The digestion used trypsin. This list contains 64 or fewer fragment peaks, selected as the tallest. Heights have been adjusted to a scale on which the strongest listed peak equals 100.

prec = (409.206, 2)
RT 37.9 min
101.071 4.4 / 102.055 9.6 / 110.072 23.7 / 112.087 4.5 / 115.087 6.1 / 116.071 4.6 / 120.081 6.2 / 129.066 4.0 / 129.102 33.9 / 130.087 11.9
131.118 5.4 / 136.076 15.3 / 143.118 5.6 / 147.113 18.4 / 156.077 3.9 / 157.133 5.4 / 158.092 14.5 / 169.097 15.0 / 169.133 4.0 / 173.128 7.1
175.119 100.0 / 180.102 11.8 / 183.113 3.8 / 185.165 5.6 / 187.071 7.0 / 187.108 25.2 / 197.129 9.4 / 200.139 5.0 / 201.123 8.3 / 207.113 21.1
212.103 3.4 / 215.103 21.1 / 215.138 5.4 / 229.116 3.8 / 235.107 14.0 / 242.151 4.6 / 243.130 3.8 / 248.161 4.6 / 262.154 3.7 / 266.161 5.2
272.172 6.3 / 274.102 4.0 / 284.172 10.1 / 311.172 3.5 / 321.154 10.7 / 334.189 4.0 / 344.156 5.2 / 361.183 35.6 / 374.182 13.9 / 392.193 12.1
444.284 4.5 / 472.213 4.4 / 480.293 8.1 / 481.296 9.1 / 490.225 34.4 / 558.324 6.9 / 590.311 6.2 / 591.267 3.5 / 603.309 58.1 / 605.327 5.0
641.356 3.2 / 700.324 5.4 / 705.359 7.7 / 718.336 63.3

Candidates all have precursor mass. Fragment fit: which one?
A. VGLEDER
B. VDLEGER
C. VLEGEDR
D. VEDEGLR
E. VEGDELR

(B)

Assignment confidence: confident, 99%
Labelled peaks:
y1: 175.119
y3: 361.183
y4: 490.225
y5: 603.309
y6: 718.336
b2: 215.103
y1-NH3: 158.092
y3-NH3: 344.156
y4-H2O: 472.213
y6-H2O: 700.324
a2: 187.108
internal EG: 187.071
internal DL-CO: 201.123
internal DL: 229.116
E immonium: 102.055
R-NH3 immonium: 112.087